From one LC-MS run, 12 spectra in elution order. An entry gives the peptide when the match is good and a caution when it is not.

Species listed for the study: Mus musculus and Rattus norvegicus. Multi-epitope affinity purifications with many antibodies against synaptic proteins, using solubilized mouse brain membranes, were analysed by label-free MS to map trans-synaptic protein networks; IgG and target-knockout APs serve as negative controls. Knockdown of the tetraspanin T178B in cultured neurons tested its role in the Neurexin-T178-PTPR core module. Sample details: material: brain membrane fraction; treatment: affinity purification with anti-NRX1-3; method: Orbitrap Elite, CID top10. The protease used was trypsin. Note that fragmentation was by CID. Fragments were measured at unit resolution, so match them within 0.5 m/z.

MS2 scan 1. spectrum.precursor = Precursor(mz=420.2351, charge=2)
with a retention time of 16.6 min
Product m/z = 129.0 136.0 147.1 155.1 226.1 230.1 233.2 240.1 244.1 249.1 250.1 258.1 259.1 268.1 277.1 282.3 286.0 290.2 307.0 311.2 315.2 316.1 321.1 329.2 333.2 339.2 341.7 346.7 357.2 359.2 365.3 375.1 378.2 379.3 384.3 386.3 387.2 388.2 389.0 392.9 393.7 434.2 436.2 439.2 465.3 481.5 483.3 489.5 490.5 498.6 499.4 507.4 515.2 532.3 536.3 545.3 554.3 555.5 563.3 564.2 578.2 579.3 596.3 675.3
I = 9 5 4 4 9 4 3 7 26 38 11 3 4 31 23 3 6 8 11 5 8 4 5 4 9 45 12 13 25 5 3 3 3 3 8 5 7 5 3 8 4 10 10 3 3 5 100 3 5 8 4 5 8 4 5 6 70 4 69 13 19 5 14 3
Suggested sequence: (fo)-EKAPAAPK, 70%; or EK(fo)APAAPK, 20%
Annotated peaks under the best match:
y5 483.3
y6 554.3
b3-H2O 339.2
b2-H2O 268.1
y2 244.1
b3 357.2
b6-H2O 578.2
b6 596.3
y7++ 341.7
b4-H2O 436.2
y1-H2O 129.0
y2-H2O 226.1
y3 315.2
b2 286.0
y4 386.3
y6 M+1 555.5
a3 329.2
y1 147.1
a2 258.1
b7-H2O 675.3

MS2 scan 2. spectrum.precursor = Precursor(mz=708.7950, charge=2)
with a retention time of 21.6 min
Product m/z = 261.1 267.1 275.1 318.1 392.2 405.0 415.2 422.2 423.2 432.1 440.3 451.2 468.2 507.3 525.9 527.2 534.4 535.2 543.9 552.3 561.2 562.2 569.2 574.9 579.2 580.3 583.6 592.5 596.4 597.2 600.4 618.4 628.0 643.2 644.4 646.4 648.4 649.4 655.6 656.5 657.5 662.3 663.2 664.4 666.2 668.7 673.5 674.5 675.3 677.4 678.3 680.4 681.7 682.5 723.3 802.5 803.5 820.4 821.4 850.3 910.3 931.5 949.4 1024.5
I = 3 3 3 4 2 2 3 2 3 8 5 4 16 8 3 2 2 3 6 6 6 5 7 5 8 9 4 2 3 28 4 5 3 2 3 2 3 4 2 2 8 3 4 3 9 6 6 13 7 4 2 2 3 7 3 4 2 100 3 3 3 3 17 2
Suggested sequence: (fo)-STNHEPSEMSNR, 50%; or S(fo)TNHEPSEMSNR, 25%; or ST(fo)NHEPSEMSNR, 10%
Annotated peaks under the best match:
y7 820.4
b5 597.2
y8 949.4
b4 468.2
a6 666.2
b5-NH3 580.3
b5-H2O 579.2
y4 507.3
a5 569.2
y5-H2O 618.4
a4 440.3
b4-NH3 451.2
y7-H2O 802.5
y8-H2O 931.5
y7 M+1 821.4
b8 910.3
y6 723.3
y7-H2O M+1 803.5

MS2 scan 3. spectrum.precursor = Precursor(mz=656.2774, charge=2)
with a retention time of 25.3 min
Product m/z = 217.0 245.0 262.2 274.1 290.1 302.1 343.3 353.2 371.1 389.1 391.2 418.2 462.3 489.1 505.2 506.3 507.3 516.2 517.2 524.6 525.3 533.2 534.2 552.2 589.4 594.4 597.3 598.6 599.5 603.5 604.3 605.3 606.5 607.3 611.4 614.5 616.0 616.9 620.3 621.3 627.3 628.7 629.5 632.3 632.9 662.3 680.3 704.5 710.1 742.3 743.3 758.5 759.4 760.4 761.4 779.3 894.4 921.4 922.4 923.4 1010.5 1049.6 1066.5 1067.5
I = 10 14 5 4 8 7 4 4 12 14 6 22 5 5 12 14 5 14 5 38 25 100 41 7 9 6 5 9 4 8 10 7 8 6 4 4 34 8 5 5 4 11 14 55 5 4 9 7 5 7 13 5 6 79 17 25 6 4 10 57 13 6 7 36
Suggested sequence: DEGSYQVDQS(fo)R, 85%
Molecular formula: C52H78N16O24 | Backbone bonds with an ion: 8 of 10
Annotated peaks:
y4 533.2
y6 760.4
y7 923.4
y5 632.3
y4 M+1 534.2
y9 1067.5
y9-H2O++ 525.3
b7 779.3
y3 418.2
b2 245.0
b4 389.1
y4-NH3 516.2
y8 1010.5
y6-NH3 743.3
b4-H2O 371.1
a2 217.0
b6 680.3
y2 290.1
b3 302.1
b5 552.2
y6-H2O 742.3
b8 894.4
y7++ 462.3
y4-NH3 M+1 517.2
b6-H2O 662.3
a3 274.1

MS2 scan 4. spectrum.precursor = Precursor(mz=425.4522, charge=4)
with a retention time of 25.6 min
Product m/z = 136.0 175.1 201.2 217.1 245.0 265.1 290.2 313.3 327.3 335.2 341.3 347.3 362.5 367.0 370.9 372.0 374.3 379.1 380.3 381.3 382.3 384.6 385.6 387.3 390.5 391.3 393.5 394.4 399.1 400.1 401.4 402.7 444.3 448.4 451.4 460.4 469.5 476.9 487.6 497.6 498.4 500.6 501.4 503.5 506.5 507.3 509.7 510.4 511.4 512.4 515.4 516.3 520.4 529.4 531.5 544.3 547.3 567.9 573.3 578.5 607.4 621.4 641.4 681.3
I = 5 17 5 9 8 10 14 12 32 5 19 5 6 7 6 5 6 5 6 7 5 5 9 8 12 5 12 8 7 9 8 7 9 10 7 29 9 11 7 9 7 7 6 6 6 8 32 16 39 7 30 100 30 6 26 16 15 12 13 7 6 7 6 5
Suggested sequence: (fo)-HSQYHVDGSLEKDR, 65%; or HS(fo)QYHVDGSLEKDR, 20%
Annotated peaks under the best match:
a4 516.3
b9-H2O++ 511.4
y9++ 509.7
b9++ 520.4
y8++ 460.4
y1 175.1
b4 544.3
y4 547.3
y2 290.2
b10-H2O++ 567.9
b8++ 476.9
b7++ 448.4
y10++ 578.5
b11++ 641.4
b5 681.3
Y immonium 136.0

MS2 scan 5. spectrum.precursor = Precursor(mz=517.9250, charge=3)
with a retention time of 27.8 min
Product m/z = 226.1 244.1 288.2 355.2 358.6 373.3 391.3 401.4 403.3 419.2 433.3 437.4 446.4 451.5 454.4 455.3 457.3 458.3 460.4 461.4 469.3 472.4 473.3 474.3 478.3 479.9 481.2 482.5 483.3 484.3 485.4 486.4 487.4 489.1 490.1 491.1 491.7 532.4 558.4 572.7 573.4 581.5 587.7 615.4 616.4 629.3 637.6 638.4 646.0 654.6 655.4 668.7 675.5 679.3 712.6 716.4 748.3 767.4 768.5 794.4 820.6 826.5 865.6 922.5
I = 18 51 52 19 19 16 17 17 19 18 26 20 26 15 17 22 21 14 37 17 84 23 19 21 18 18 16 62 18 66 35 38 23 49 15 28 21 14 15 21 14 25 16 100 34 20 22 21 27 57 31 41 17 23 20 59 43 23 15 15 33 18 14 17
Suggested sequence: KKDEGS(fo)YTLEEPK, 60%; or K(fo)KDEGSYTLEEPK, 10%; or (fo)-KKDEGSYTLEEPK, 10%
Annotated peaks under the best match:
y5 615.4
b8++ 469.3
y6 716.4
y2 244.1
b8-H2O++ 460.4
y5 M+1 616.4
y12++ 712.6
b3-NH3 or y3-H2O 355.2
y3 373.3
b5 558.4

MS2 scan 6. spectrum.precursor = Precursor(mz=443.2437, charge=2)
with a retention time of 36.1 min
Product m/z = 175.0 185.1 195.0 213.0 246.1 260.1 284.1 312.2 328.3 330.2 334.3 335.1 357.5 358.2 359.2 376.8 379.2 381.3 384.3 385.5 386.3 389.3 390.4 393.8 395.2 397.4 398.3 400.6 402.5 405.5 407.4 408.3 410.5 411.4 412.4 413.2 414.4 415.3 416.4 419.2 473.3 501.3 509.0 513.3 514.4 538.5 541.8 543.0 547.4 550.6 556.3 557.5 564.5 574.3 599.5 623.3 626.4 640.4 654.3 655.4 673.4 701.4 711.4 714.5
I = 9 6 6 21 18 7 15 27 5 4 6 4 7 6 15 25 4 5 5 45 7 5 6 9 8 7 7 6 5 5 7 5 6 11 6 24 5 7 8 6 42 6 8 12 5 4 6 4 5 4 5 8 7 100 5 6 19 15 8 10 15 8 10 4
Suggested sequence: (fo)-SPVTNIAR, 75%; or S(fo)PVTNIAR, 15%
Annotated peaks under the best match:
y5 574.3
y7++ 385.5
y4 473.3
b3 312.2
b4 413.2
b2 213.0
y2 246.1
y6 673.4
a3 284.1
y3 359.2
b6 640.4
y6-H2O 655.4
b7 711.4
y1 175.0
b4-H2O 395.2
a2 185.1
b2-H2O 195.0
b6-NH3 623.3
b4 M+1 414.4
y5-H2O 556.3

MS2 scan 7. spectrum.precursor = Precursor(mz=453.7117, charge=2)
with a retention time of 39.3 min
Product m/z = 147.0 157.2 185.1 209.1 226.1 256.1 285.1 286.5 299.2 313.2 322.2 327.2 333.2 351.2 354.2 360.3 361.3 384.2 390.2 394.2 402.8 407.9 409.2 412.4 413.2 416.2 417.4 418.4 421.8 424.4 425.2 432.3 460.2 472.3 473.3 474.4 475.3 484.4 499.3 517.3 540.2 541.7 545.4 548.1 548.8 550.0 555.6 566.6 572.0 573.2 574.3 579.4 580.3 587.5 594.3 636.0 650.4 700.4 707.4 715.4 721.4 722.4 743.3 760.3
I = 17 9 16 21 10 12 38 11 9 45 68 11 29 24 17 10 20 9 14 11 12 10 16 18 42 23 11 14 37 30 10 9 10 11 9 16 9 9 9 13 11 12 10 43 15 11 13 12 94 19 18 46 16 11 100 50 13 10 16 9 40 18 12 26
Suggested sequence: (fo)-GNLM(ox)GGWK, 85%
Molecular formula: C39H59N11O12S | Backbone bonds with an ion: 6 of 7
Annotated peaks:
y5 594.3
b3 313.2
a3 285.1
y2 333.2
b7 760.3
y6++ 354.2
y1 147.0
y6 707.4
y3 390.2
b5 517.3
b7-NH3 743.3
b4 460.2

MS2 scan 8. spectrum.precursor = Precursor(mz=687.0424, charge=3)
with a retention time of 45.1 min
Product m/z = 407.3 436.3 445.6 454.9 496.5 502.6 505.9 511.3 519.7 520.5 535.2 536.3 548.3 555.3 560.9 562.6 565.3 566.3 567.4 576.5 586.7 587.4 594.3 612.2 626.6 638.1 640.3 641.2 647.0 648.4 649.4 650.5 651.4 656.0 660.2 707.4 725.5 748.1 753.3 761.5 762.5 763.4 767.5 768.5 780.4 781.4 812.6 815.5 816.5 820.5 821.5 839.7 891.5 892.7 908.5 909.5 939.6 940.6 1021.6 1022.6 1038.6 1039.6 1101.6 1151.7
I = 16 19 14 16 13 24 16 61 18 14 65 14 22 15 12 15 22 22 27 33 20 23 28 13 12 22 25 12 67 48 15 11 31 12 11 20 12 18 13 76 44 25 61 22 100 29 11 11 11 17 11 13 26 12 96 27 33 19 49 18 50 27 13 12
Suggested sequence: KLQNAIVN(deam)GVLQNTETTSK, 95%
Molecular formula: C87H151N25O32 | Backbone bonds with an ion: 8 of 18
Annotated peaks:
y7 780.4
y8 908.5
y12++ 647.0
b7 767.5
y9++ 511.3
b10 1038.6
y9 1021.6
y6-H2O 648.4
b9 939.6
b11++ 576.5
b6-NH3 651.4
y7 M+1 781.4
b10 M+1 1039.6
y8-NH3 891.5
b12++ 640.3
y5 565.3
b7 M+1 768.5
b9 M+1 940.6
y4 436.3
b14++ 748.1
y9 M+1 1022.6
y8++ 454.9
b5 555.3
y14++ 753.3
y10++ 560.9
b11 1151.7
b15++ 812.6

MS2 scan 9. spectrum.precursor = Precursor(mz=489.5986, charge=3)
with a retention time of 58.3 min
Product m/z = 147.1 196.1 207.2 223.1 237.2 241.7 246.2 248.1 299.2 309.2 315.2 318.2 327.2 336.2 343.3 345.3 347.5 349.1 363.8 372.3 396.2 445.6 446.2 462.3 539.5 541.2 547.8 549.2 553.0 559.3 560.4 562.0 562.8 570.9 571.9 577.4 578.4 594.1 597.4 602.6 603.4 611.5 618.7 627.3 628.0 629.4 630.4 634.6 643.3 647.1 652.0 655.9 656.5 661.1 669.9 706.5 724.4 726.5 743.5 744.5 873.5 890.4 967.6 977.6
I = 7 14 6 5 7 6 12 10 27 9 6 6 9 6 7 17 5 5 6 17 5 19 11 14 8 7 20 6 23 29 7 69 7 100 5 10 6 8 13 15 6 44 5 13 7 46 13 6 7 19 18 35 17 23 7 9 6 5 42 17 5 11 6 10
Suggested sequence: (fo)-KGIYSFNFHVVK, 90%
Molecular formula: C71H103N17O17 | Backbone bonds with an ion: 11 of 11
Annotated peaks:
y9++ 570.9
b9++ 562.0
y5 629.4
b10++ 611.5
y6 743.5
y11++ 655.9
b5-H2O 559.3
a3 299.2
b9-H2O++ 553.0
b11++ 661.1
y11-H2O++ 647.1
y7++ 445.6
b11-H2O++ 652.0
y3 345.3
y6++ 372.3
y6 M+1 744.5
b10-H2O++ 602.6
a4 462.3
b2-H2O 196.1
y5 M+1 630.4
y10++ 627.3
y2 246.2
y7 890.4
b5 577.4
y8 977.6
b3 327.2
b3-H2O 309.2
y1 147.1
y5++ 315.2
b6 724.4
y4++ 241.7
y6-NH3 726.5
y7-NH3 873.5

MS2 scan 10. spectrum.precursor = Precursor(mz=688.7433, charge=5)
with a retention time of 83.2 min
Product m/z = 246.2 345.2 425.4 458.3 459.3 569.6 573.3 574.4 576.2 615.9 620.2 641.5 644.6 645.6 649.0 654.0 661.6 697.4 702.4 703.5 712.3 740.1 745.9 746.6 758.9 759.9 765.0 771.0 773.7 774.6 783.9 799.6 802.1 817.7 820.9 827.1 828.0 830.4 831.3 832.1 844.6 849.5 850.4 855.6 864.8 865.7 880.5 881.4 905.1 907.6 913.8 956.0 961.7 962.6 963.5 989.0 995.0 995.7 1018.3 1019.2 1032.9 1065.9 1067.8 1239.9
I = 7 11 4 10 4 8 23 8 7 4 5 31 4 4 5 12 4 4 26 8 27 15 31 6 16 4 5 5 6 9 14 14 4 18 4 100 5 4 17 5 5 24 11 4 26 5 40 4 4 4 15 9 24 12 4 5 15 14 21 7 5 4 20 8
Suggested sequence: (fo)-LHDSISEEGHHYLIFDLVTGGELFEDIVAR, 45%; or LHDS(fo)ISEEGHHYLIFDLVTGGELFEDIVAR, 25%; or LHDSIS(fo)EEGHHYLIFDLVTGGELFEDIVAR, 10%
Annotated peaks under the best match:
b22+++ 827.1
b16+++ 641.5
b19+++ 745.9
b18+++ 712.3
y6 702.4
b23+++ 864.8
b16++ 961.7
y7 849.5
y5 573.3
b17++ 1018.3
b18++ 1067.8
y15++ 817.7
b26+++ or y18-H2O++ 995.0
b21+++ 783.9
y12++ 654.0
y8 962.6
y3 345.2
y7 M+1 850.4
y4 458.3
y6 M+1 703.5
y5 M+1 574.4
b22++ 1239.9
y2 246.2
b5-H2O 576.2
y7++ 425.4
y4 M+1 459.3
y8 M+1 963.5
b14++ 830.4

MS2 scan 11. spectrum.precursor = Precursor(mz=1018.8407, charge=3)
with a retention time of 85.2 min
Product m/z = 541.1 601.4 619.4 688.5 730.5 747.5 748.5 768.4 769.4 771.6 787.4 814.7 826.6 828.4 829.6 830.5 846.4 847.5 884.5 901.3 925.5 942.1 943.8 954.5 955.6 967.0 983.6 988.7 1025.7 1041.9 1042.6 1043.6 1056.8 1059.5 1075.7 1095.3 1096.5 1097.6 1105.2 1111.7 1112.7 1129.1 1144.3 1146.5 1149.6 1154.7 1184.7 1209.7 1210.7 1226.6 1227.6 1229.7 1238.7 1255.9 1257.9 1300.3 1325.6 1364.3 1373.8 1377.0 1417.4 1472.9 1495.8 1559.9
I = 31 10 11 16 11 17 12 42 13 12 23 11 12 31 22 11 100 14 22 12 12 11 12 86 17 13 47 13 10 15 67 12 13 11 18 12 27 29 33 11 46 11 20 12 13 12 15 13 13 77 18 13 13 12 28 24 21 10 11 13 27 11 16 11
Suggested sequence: EVVQGSFVPVPSFWGLVNSAWNLC(triox)SVGK, 85%
Molecular formula: C140H208N34O41S | Backbone bonds with an ion: 15 of 27
Annotated peaks:
b8 846.4
y8 954.5
y11 1226.6
b10 1042.6
y10 1112.7
y7 768.4
y20++ 1105.2
b8-H2O 828.4
y5 541.1
b23++ 1257.9
b26-H2O++ 1417.4
y24++ 1300.3
y12 1325.6
b21++ 1144.3
y11 M+1 1227.6
y8 M+1 955.6
b7 747.5
y14 1495.8
b8 M+1 847.5
y7 M+1 769.4
y19++ 1056.8
b25++ 1377.0
b9-H2O 925.5
b14-H2O++ 771.6
b10 M+1 1043.6
y21++ 1154.7
b13 1373.8
a11 1111.7
b14 1559.9
y25++ 1364.3

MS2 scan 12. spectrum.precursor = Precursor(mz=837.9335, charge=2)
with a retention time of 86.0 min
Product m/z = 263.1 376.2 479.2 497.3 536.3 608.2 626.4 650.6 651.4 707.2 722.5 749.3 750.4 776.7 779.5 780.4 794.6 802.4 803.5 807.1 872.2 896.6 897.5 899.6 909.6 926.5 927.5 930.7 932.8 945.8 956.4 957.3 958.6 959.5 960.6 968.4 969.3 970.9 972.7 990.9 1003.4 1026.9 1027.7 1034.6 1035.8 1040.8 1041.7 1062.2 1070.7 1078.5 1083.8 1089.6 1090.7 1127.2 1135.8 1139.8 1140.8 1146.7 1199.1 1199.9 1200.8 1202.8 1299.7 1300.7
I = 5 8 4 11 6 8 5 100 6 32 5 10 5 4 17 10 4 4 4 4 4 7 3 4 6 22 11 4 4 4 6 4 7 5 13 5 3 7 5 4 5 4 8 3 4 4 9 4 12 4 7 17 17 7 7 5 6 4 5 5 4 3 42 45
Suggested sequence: DFLPLYFGWFLT(fo)K, 85%
Molecular formula: C87H115N15O19 | Backbone bonds with an ion: 6 of 12
Annotated peaks:
y10++ 650.6
y10 1299.7
y11++ 707.2
y7 926.5
y8 1089.6
y6 779.5
y7 M+1 927.5
b6 749.3
y6 M+1 780.4
b3 376.2
b7 896.6
y5 722.5
b2 263.1
b6 M+1 750.4
b7 M+1 897.5